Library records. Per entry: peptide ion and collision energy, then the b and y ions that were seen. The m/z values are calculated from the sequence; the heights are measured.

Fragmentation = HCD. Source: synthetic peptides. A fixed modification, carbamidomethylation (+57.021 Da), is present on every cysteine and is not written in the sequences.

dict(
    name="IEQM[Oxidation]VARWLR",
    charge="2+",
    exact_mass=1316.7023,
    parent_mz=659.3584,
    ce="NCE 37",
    mz_array=np.array([175.12, 243.13, 288.20, 371.19, 400.75, 474.28, 538.30]),
    intensity_array=np.array([100, 38, 12, 19, 12, 25, 12]),
    ion=["y1", "b2", "y2", "b3", "y6++", "y3", "y8++"]
)

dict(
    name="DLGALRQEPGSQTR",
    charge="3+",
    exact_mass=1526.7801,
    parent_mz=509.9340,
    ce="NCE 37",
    mz_array=np.array([175.12, 229.12, 276.17, 286.14, 323.17, 491.26, 529.77, 548.28, 586.31, 621.83, 645.33, 650.34, 677.34, 774.37, 883.46, 902.43]),
    intensity_array=np.array([15, 10, 1, 6, 5, 3, 4, 12, 9, 7, 36, 100, 1, 4, 3, 7]),
    ion=["y1", "b2", "y2", "b3", "y6++", "y4", "y9++", "y5", "y10++", "y11++", "y6", "y12++", "b13++", "y7", "b8", "y8"]
)

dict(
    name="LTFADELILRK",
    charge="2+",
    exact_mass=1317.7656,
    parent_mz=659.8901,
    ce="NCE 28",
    mz_array=np.array([147.11, 215.14, 303.21, 362.21, 416.30, 433.24, 443.77, 479.29, 529.38, 548.27, 552.82, 586.84, 603.35, 642.47, 677.31, 771.51, 790.40, 886.54, 903.48, 957.57, 1104.64, 1172.67, 1205.69]),
    intensity_array=np.array([6, 28, 11, 7, 17, 8, 3, 9, 18, 11, 100, 5, 56, 18, 5, 31, 4, 44, 3, 46, 55, 6, 5]),
    ion=["y1", "b2", "y2", "b3", "y3", "b4", "y7++", "y8++", "y4", "b5", "y9++", "b10++", "y10++", "y5", "b6", "y6", "b7", "y7", "b8", "y8", "y9", "b10", "y10"]
)

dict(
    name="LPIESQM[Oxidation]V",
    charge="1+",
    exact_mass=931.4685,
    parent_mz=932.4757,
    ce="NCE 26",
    mz_array=np.array([211.14, 265.12, 324.23, 393.18, 453.27, 480.21, 540.30, 609.25, 668.36, 722.34, 815.40, 819.39]),
    intensity_array=np.array([21, 41, 13, 35, 89, 39, 37, 35, 100, 11, 90, 57]),
    ion=["b2", "y2", "b3", "y3", "b4", "y4", "b5", "y5", "b6", "y6", "b7", "y7"]
)

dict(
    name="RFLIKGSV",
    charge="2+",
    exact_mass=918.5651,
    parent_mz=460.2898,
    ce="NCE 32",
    mz_array=np.array([118.09, 205.12, 262.14, 304.18, 358.23, 390.23, 401.75, 417.26, 530.34, 658.44, 715.46, 802.49]),
    intensity_array=np.array([30, 47, 8, 6, 26, 25, 47, 40, 100, 91, 26, 6]),
    ion=["y1", "y2", "y3", "b2", "b6++", "y4", "b7++", "b3", "b4", "b5", "b6", "b7"]
)

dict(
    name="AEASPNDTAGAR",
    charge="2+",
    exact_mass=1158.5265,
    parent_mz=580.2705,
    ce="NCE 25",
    mz_array=np.array([175.12, 201.09, 272.12, 303.18, 359.16, 374.21, 401.20, 444.71, 475.26, 480.23, 544.75, 590.29, 704.33, 801.38, 888.42, 959.45]),
    intensity_array=np.array([2, 49, 23, 4, 35, 5, 71, 23, 7, 14, 5, 3, 8, 100, 23, 42]),
    ion=["y1", "b2", "b3", "y3", "b4", "y4", "y8++", "y9++", "y5", "y10++", "y11++", "y6", "y7", "y8", "y9", "y10"]
)